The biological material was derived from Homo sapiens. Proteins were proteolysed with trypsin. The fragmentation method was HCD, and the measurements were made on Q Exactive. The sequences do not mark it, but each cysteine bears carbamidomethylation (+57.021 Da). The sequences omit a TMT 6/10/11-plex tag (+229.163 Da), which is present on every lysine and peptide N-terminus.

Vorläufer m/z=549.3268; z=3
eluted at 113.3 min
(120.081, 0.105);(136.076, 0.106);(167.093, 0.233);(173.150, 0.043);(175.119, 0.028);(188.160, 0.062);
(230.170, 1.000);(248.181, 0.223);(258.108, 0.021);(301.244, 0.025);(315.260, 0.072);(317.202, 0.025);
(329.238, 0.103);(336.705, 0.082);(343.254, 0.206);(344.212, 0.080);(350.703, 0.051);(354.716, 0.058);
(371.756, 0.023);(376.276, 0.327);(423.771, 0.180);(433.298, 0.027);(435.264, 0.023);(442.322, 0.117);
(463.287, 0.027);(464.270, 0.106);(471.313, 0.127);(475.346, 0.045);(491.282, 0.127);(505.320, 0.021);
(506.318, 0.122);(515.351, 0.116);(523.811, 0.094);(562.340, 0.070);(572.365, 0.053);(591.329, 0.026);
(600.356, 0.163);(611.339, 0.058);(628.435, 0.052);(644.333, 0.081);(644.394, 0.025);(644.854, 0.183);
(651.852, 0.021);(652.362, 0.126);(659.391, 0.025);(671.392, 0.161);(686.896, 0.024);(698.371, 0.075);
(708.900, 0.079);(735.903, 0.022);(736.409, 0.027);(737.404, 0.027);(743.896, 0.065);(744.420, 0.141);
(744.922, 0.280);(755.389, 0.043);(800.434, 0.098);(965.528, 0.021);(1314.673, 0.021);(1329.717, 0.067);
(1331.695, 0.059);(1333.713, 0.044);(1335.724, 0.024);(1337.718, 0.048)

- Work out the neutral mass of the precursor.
  1644.959 Da, i.e. (m/z − 1.00728) × 3.

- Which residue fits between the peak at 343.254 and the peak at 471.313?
  Observed 128.059, residue mass 128.059, matched to glutamine (Q).

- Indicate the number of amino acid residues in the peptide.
  Length: 10 residues.

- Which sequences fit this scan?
  1) LQEAESNLRK (almost certain)

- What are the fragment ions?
  230.17 -> tag ion, 376.28 -> y1, 343.25 -> b1, 423.77 -> y5²⁺, 600.36 -> b3, 671.39 -> b4, 471.31 -> b2, 652.36 -> y9²⁺, 515.35 -> y2-NH3, 800.43 -> b5, 523.81 -> y7²⁺, 315.26 -> a1, 572.37 -> a3, 628.44 -> y3-NH3

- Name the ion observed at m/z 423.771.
  The signal at m/z 423.771 corresponds to y5²⁺, namely the last 5 residues (SNLRK), charge 2+.